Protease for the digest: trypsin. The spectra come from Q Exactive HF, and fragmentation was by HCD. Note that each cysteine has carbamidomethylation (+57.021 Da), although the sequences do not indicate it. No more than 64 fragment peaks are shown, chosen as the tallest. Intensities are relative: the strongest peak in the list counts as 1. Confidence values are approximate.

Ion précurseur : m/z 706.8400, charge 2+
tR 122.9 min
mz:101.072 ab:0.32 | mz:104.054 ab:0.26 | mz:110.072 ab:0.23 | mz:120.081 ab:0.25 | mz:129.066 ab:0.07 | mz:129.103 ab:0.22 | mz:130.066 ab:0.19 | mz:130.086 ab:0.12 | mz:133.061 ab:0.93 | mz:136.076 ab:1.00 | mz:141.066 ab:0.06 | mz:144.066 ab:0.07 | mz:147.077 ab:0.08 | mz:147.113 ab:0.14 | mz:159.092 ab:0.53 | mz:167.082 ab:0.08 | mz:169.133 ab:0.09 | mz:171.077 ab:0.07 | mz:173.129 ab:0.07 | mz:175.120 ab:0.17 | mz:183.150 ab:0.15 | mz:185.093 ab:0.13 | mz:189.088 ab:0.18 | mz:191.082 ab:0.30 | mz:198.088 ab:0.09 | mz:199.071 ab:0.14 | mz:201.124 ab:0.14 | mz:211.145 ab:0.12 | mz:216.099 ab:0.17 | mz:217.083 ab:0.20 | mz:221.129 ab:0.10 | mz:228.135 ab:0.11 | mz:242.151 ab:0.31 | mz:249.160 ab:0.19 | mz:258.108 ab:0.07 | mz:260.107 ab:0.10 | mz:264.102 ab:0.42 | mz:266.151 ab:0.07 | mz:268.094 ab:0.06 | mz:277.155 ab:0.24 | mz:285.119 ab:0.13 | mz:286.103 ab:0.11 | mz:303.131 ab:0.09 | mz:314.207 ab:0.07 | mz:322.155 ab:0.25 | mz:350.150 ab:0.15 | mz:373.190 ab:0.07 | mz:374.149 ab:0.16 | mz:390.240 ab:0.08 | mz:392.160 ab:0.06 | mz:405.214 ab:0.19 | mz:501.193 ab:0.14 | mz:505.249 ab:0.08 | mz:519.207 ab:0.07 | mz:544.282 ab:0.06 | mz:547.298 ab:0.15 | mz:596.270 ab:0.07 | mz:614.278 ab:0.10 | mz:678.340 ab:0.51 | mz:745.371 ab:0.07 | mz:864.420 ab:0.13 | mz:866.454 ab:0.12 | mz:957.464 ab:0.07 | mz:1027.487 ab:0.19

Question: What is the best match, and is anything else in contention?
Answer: DTSQSILYLQMN
Confidence in the match: confident, 99%
Next best: nothing close

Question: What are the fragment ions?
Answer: imm Q (101.072); imm M (104.054); y1 (133.061); imm Y (136.076); a2 (189.088); b2-18 (199.071); b2 (217.083); y2 (264.102); internal-SQS-18 (285.119); b3-18 (286.103); internal-SQS (303.131); internal-SIL (314.207); internal-LQM (373.190); y3-18 (374.149); internal-ILY (390.240); y3 (392.160); internal-YLQ (405.214); b5-18 (501.193); y4 (505.249); b5 (519.207); b6-18 (614.278); b7 (745.371)

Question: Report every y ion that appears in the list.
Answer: y1, y2, y3 and y4.

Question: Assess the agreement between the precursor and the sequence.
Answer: Calc. m/z 706.8399, error +0.1 ppm.

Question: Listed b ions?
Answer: b2, b5 and b7.

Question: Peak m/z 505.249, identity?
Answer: The peak at m/z 505.249 is assigned to y4, which represents the last 4 residues (LQMN), charge 1+.